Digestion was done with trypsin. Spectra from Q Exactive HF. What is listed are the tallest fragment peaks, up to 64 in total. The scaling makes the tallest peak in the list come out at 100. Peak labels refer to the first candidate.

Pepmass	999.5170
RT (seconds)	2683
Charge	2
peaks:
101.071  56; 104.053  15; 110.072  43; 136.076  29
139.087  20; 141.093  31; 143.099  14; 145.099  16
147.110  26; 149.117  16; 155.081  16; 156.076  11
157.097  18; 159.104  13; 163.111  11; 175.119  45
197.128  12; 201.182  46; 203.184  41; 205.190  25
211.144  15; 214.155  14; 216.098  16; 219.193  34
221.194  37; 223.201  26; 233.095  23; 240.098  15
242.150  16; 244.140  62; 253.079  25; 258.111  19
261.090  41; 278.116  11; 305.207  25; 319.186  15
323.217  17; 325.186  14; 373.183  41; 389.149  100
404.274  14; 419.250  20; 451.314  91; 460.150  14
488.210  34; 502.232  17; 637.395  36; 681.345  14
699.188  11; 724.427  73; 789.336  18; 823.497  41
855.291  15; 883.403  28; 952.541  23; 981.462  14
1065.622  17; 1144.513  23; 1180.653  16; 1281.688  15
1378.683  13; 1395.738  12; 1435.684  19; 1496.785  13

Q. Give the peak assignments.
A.
- y1 +K(itraq8), 451.314
- y2 +W, 637.395
- y3 +S, 724.427
- y4 +V, 823.497
- y5 +E, 952.541
- y6 +L, 1065.622
- y7 +D, 1180.653
- y8 +T, 1281.688
- y9 +N, 1395.738
- y10 +T, 1496.785
- b2 +ME, 261.090
- b3 +Q, 389.149
- b4 +L, 502.232
- a2, 233.095
- internal VSW, 373.183
- imm. Q, 101.071
- imm. M, 104.053

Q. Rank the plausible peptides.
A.
1. MEQLTNTDLEVSWK(itraq8): 99%

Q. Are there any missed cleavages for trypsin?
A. There are none.

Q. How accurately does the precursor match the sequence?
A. The mass error is +5.6 ppm, as the calculated m/z is 999.5114.

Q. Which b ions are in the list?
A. b2, b3 and b4.